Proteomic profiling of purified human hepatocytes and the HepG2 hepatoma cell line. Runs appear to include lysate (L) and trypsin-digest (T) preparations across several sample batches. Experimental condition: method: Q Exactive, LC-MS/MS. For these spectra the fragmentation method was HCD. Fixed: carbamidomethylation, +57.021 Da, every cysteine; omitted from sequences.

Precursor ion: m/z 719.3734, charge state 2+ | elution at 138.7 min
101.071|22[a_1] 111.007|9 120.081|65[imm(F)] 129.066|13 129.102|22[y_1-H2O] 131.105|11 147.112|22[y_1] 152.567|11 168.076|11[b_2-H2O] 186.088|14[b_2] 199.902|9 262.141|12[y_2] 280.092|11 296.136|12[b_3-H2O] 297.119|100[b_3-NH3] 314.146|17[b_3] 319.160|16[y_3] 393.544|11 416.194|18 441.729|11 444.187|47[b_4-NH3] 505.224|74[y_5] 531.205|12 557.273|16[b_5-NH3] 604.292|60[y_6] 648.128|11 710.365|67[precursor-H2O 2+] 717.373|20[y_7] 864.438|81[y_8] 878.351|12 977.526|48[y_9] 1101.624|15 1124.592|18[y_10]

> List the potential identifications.
QGQFLFIVGEGDK
Assignment confidence: confident
Next best: none found

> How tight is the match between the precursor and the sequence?
The deviation from the calculated m/z of 719.3723 is +1.6 ppm.